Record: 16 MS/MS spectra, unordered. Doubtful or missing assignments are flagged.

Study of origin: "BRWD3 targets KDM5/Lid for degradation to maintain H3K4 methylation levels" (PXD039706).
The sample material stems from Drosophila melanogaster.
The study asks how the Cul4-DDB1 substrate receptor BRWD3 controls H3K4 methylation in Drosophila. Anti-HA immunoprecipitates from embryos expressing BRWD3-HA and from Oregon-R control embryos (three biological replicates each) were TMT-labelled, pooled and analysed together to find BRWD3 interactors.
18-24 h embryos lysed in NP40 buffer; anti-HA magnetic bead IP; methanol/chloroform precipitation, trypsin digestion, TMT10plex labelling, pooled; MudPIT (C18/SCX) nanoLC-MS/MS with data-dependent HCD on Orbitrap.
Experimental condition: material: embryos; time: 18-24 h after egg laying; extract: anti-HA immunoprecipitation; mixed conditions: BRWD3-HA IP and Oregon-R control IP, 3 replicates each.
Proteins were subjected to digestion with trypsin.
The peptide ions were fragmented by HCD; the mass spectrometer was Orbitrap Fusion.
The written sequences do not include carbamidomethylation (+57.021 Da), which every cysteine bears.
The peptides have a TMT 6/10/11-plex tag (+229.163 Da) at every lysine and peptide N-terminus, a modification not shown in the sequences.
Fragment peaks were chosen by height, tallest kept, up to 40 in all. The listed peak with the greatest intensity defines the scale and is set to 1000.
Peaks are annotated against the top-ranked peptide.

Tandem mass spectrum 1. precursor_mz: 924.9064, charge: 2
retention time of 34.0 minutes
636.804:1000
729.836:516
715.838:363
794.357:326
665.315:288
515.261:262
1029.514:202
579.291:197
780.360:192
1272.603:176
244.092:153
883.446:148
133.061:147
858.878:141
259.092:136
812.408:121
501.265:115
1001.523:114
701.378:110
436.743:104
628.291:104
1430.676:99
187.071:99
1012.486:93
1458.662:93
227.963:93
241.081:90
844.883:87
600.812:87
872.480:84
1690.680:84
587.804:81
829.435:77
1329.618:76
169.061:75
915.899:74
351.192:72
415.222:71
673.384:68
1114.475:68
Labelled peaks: {"y2": 133.061, "b4": 701.378, "b5": 829.435, "b7": 1029.514, "b7 2+": 515.261, "b8 2+": 579.291, "b9": 1272.603, "b9 2+": 636.804, "b10": 1329.618, "b10 2+": 665.315, "b11": 1458.662, "b11 2+": 729.836, "b12 2+": 794.357, "b13 2+": 858.878, "y3-H2O": 244.092, "b5-NH3": 812.408, "b6-NH3": 883.446, "b7-NH3": 1012.486, "b9-NH3 2+": 628.291, "a4": 673.384, "a7": 1001.523, "a11": 1430.676, "precursor-H2O 2+": 915.899, "int(GE-H2O)": 169.061, "int(GE)": 187.071, "int(EE-H2O)": 241.081, "int(EE)": 259.092}
Assignment: GREEQAEQDGEEEGG (almost certain, 99%)
Measured neutral mass: 1847.798 Da
Order not fixed by the main ion series: G1-E4, A6-E7

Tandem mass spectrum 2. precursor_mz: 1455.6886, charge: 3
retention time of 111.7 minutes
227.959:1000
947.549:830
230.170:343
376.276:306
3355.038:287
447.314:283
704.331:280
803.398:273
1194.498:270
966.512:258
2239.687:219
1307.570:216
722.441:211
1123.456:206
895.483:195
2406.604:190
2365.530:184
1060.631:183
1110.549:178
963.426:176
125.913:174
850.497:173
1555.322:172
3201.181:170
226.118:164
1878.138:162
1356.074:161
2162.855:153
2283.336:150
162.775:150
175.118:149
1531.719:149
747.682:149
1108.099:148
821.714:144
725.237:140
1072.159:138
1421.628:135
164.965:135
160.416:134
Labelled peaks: {"y1": 376.276, "y2": 447.314, "y5": 722.441, "y6": 850.497, "y7": 947.549, "y8": 1060.631, "b4": 704.331, "b5": 803.398, "b6": 963.426, "b7": 1123.456, "b8": 1194.498, "b9": 1307.570, "b10": 1421.628, "cleaved tag": 230.170}
Assignment: SEEEVCCALNECDYDLEAAANFLIEELPQGAFAK as its M+1 isotope (highly likely, 85%)
Species: Drosophila melanogaster
Measured neutral mass: 4364.044 Da (M+1 peak)
Order not fixed by the main ion series: S1-E4, E11-E26, G30-F32

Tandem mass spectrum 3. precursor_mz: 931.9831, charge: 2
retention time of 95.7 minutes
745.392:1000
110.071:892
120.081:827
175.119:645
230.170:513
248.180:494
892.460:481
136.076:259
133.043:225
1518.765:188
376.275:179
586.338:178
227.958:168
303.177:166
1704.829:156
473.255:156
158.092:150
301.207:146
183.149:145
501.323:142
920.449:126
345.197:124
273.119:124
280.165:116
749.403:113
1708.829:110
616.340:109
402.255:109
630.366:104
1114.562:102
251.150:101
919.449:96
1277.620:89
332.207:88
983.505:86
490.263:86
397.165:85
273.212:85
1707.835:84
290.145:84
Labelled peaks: {"y1": 175.119, "y2": 290.145, "y4": 490.263, "b1": 345.197, "b3": 473.255, "b4": 586.338, "b5": 749.403, "b7": 983.505, "y1-NH3": 158.092, "y2-NH3": 273.119, "imm. F": 120.081, "imm. Y": 136.076, "cleaved tag": 230.170}
Assignment: DGALYFSFIETVDR as its M+1 isotope (almost certain, 99%)
Measured neutral mass: 1861.952 Da (M+1 peak)
Order not fixed by the main ion series: G2-A3, F6-S7, F8-E10, T11-V12

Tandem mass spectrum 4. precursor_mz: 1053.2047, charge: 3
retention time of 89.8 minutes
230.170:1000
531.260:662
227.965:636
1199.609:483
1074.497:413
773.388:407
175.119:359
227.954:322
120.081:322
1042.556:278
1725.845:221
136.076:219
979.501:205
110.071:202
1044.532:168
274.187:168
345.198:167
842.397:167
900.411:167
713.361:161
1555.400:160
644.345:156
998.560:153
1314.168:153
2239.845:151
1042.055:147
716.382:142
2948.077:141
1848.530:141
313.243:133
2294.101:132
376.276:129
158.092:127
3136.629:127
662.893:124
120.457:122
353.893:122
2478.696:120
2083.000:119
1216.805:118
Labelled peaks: {"y1": 175.119, "y2": 274.187, "y5": 713.361, "y6": 842.397, "y9": 1199.609, "y14": 1725.845, "y15 2+": 1042.055, "b1": 345.198, "b3": 531.260, "b4": 644.345, "b5": 773.388, "b7": 1074.497, "b8 2+": 716.382, "b13 2+": 979.501, "y1-NH3": 158.092, "imm. F": 120.081, "imm. Y": 136.076, "cleaved tag": 230.170, "y15 2+ iso1": 1042.556}
Assignment: DADLEWDKPVQSDFPLEFYEVR as its M+1 isotope (almost certain, 99%)
Measured neutral mass: 3156.592 Da (M+1 peak)
Order not fixed by the main ion series: A2-D3, W6-D7, P9-D13, F14-L16, F18-E20

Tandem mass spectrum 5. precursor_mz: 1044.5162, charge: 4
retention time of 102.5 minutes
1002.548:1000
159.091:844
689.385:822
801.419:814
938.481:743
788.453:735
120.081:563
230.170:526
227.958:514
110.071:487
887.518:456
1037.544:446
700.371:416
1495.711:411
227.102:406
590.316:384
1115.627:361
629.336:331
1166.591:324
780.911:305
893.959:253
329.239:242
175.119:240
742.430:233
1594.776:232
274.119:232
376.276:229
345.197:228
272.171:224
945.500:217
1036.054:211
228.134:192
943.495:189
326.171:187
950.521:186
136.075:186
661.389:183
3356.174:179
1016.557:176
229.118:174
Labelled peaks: {"y1": 175.119, "y2": 272.171, "y5": 629.336, "y6": 700.371, "y7": 801.419, "y8": 938.481, "y9": 1037.544, "y10": 1166.591, "b1": 329.239, "b3": 590.316, "b4": 689.385, "b5": 788.453, "b6": 887.518, "b7": 1002.548, "a4": 661.389, "int(EP)": 227.102, "int(VQ)": 228.134, "int(VE)": 229.118, "int(SW)": 274.119, "imm. H": 110.071, "imm. F": 120.081, "imm. W": 159.091, "cleaved tag": 230.170}
Assignment: VTCVVVDVSEEEPDVQFSWFVNNVEVHTAQTQPR as its M+1 isotope (highly likely, 90%)
Measured neutral mass: 4174.036 Da (M+1 peak)
Order not fixed by the main ion series: T2-C3, V8-V24, Q30-Q32

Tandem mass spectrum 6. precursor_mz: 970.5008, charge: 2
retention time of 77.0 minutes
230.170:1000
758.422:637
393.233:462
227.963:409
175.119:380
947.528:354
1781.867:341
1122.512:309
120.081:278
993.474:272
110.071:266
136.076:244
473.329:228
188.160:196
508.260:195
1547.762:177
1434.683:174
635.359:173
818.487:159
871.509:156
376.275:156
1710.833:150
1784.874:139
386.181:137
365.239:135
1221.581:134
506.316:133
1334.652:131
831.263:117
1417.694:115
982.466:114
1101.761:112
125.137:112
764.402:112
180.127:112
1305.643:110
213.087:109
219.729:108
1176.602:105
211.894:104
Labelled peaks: {"y1": 175.119, "y8": 818.487, "y9": 947.528, "y11": 1176.602, "y12": 1305.643, "y13": 1434.683, "y14": 1547.762, "b1": 393.233, "b2": 506.316, "b3": 635.359, "b4": 764.402, "b6": 993.474, "b7": 1122.512, "b8": 1221.581, "a1": 365.239, "imm. F": 120.081, "imm. Y": 136.076, "cleaved tag": 230.170}
Assignment: YIEENDEVLVAGFGR (almost certain, 99%)
Species: Drosophila melanogaster
Measured neutral mass: 1938.987 Da
Order not fixed by the main ion series: N5-D6, L9-G14

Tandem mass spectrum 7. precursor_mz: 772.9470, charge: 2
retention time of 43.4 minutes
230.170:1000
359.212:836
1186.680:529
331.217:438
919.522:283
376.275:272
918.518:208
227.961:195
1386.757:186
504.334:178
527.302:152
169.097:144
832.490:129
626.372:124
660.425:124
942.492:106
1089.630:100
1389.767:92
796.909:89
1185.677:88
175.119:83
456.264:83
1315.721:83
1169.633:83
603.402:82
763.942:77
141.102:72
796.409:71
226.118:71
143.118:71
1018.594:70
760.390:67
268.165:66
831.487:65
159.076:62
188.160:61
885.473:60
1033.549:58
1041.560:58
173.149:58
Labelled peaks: {"y1": 376.275, "y2": 504.334, "y3": 603.402, "y4": 660.425, "y6": 831.487, "y7": 918.518, "y10": 1185.677, "b1": 359.212, "b2": 456.264, "b3": 527.302, "b4": 626.372, "a1": 331.217, "int(PA-CO)": 141.102, "int(PA)": 169.097, "int(PAV)": 268.165, "cleaved tag": 230.170, "y6 iso1": 832.490, "y7 iso1": 919.522, "y10 iso1": 1186.680}
Assignment: EPAVSGNGVQK as its M+1 isotope (almost certain, 99%)
Species: Drosophila melanogaster
Measured neutral mass: 1543.879 Da (M+1 peak)
Order not fixed by the main ion series: G6-N7

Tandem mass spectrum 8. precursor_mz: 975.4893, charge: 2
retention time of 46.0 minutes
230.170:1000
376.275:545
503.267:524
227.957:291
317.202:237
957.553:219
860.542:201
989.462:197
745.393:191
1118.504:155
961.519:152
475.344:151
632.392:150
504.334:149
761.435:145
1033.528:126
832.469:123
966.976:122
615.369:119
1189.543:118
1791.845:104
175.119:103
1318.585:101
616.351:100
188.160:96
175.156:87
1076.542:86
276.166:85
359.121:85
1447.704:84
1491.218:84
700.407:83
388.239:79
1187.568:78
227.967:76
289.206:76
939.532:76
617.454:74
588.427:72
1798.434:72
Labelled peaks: -
Assignment: no peptide assigned
Measured neutral mass: 1948.964 Da

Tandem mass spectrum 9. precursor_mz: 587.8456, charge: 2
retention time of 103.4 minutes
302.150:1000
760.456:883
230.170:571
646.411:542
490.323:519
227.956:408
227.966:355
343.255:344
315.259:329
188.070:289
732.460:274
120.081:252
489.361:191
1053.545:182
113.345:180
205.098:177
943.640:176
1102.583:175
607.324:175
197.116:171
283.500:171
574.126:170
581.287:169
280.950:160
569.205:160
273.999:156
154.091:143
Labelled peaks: {"y1": 205.098, "y2": 302.150, "b1": 343.255, "b2": 490.323, "b4": 646.411, "b5": 760.456, "a1": 315.259, "a5": 732.460, "imm. F": 120.081, "cleaved tag": 230.170}
Assignment: LFVGNLPW (about even, 50%); or IFVGNLPW (about even, 50%)
The I/L forms fit the peaks equally well.
Measured neutral mass: 1173.677 Da

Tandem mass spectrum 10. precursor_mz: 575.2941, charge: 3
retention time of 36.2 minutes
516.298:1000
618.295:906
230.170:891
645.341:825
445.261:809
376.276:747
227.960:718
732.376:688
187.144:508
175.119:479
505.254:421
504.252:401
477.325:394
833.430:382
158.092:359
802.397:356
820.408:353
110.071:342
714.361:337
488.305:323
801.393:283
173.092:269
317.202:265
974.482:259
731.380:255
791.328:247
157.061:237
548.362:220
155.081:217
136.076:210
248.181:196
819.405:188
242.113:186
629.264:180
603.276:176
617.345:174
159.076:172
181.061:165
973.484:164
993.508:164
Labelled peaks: {"y1": 175.119, "y5": 504.252, "y6": 618.295, "y7": 731.380, "b1": 317.202, "b2": 445.261, "b3": 516.298, "b4": 645.341, "b5": 732.376, "b6": 819.405, "y1-NH3": 158.092, "b5-H2O": 714.361, "b6-H2O": 801.393, "b8-H2O": 973.484, "a3": 488.305, "a4": 617.345, "int(AT-H2O)": 155.081, "int(SA)": 159.076, "int(AT)": 173.092, "cleaved tag": 230.170, "y5 iso1": 505.254, "b6-H2O iso1": 802.397, "b6 iso1": 820.408, "b8-H2O iso1": 974.482}
Assignment: SQAESSATINGNTGR as its M+2 isotope (almost certain, 99%)
Measured neutral mass: 1722.860 Da (M+2 peak)
Order not fixed by the main ion series: A7-T8, G11-G14

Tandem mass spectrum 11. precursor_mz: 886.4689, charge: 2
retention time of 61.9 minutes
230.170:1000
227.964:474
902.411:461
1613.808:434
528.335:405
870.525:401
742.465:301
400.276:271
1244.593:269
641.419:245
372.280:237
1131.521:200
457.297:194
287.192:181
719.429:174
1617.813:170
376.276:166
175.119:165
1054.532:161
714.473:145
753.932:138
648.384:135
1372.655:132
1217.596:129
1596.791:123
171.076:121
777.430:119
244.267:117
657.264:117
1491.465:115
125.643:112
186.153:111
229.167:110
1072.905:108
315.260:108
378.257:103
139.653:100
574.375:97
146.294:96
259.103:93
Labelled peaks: {"y1": 175.119, "y8": 902.411, "y10": 1131.521, "y11": 1244.593, "y12": 1372.655, "b1": 287.192, "b2": 400.276, "b3": 528.335, "b4": 641.419, "b5": 742.465, "b6": 870.525, "a2": 372.280, "a5": 714.473, "cleaved tag": 230.170}
Assignment: GLQLTQPN(-nh3)TNNFGR (less likely, 25%); or GLQLTQPNTN(-nh3)NFGR (less likely, 25%); or GLQLTQPNTNN(-nh3)FGR (less likely, 25%)
Positional isomers that this scan does not fully resolve.
Measured neutral mass: 1770.923 Da

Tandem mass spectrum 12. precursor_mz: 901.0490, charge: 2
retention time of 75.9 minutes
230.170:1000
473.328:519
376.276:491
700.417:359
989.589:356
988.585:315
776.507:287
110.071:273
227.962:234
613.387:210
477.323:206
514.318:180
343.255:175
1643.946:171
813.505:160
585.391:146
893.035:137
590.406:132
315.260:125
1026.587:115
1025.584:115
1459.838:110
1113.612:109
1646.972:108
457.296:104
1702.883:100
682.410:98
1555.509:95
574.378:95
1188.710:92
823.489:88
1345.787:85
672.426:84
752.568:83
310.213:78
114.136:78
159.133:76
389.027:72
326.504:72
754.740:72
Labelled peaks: {"y1": 376.276, "y2": 477.323, "y3": 590.406, "y5": 776.507, "y7": 988.585, "y9": 1188.710, "b1": 343.255, "b2": 457.296, "b3": 514.318, "b4": 613.387, "b5": 700.417, "b6": 813.505, "b8": 1025.584, "b5-H2O": 682.410, "a1": 315.260, "a4": 585.391, "a5": 672.426, "cleaved tag": 230.170, "y7 iso1": 989.589, "b8 iso1": 1026.587}
Assignment: LNGVSLPDSVLTK (almost certain, 99%)
Species: Drosophila melanogaster
Measured neutral mass: 1800.083 Da
Order not fixed by the main ion series: P7-D8, S9-V10

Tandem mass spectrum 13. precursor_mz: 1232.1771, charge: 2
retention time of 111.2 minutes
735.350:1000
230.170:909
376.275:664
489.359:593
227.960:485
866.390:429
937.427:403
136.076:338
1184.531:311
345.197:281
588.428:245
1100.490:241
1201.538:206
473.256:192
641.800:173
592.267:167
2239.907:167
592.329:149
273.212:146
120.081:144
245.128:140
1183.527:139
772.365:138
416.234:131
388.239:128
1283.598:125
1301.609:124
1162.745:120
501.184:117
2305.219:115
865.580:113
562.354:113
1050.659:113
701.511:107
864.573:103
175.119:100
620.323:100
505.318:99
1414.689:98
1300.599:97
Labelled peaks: {"y1": 376.275, "y2": 489.359, "y3": 588.428, "y4": 701.511, "y5": 864.573, "y8": 1162.745, "b1": 345.197, "b2": 416.234, "b3": 473.256, "b4": 620.323, "b5": 735.350, "b6": 866.390, "b7": 937.427, "b8": 1100.490, "b9": 1201.538, "b10": 1300.599, "b9-H2O": 1183.527, "a2": 388.239, "a4": 592.329, "imm. F": 120.081, "imm. Y": 136.076, "cleaved tag": 230.170, "y5 iso1": 865.580, "b9-H2O iso1": 1184.531, "b10 iso1": 1301.609}
Assignment: DAGFDMAYTVLGQYLVLK as its M+1 isotope (almost certain, 99%)
Species: Drosophila melanogaster
Measured neutral mass: 2462.340 Da (M+1 peak)
Order not fixed by the main ion series: L11-Q13

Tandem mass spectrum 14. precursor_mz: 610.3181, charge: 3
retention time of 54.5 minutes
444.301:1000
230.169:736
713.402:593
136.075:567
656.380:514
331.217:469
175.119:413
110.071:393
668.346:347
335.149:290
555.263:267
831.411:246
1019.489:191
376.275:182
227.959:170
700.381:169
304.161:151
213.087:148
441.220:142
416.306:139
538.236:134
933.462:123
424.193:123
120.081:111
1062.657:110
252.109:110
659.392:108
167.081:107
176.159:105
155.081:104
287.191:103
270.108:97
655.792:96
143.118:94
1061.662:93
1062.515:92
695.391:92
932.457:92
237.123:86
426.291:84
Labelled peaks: {"y1": 175.119, "y2": 304.161, "y3": 441.220, "y4": 555.263, "y5": 668.346, "y6": 831.411, "y7": 932.457, "y8": 1019.489, "b1": 331.217, "b2": 444.301, "b4": 656.380, "b5": 713.402, "y3-NH3": 424.193, "y4-NH3": 538.236, "b2-H2O": 426.291, "b5-H2O": 695.391, "a2": 416.306, "int(GP)": 155.081, "int(PD)": 213.087, "int(NH)": 252.109, "int(PDG)": 270.108, "imm. H": 110.071, "imm. Y": 136.075, "cleaved tag": 230.169}
Assignment: TLPDGPSTYLNHER (almost certain, 99%)
Measured neutral mass: 1827.932 Da
Order not fixed by the main ion series: P3-D4

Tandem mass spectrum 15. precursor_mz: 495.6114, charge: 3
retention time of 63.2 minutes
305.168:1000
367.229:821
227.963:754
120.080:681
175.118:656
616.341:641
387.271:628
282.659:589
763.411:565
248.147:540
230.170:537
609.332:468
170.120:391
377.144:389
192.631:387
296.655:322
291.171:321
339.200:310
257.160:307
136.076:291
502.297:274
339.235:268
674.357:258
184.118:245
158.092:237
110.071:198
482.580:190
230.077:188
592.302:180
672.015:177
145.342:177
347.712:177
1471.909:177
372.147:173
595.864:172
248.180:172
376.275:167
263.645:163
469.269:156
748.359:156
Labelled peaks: {"y1": 175.118, "y3": 387.271, "y4": 502.297, "y5": 616.341, "y6": 763.411, "b1": 367.229, "b1 2+": 184.118, "b2 2+": 248.147, "b3": 609.332, "b3 2+": 305.168, "y1-NH3": 158.092, "y2-NH3": 257.160, "b3-NH3": 592.302, "b3-NH3 2+": 296.655, "a1": 339.235, "int(ND)": 230.077, "int(FND)": 377.144, "imm. H": 110.071, "imm. F": 120.080, "cleaved tag": 230.170}
Assignment: HQNLFNDLVR (almost certain, 99%)
Species: Drosophila melanogaster
Measured neutral mass: 1483.812 Da
Order not fixed by the main ion series: L8-V9

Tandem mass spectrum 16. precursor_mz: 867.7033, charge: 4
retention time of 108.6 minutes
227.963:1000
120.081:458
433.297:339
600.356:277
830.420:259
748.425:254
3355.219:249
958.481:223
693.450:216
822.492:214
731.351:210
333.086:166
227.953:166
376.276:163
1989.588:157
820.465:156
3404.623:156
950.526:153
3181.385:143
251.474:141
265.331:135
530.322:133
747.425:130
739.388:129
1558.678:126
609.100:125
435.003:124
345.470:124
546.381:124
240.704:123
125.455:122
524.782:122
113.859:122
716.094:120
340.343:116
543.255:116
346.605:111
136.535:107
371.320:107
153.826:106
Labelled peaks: {"y1": 376.276, "y2": 433.297, "y3": 546.381, "y4": 693.450, "y5": 822.492, "b5": 731.351, "b6": 830.420, "b7": 958.481, "y8-H2O 2+": 530.322, "int(CGD)": 333.086, "imm. F": 120.081}
Assignment: NDSNAVQLLLCGDFNSLPDSGVVEFLGK as its M+1 isotope (highly likely, 85%)
Species: Drosophila melanogaster
Measured neutral mass: 3466.784 Da (M+1 peak)
Order not fixed by the main ion series: N1-A5, L8-V23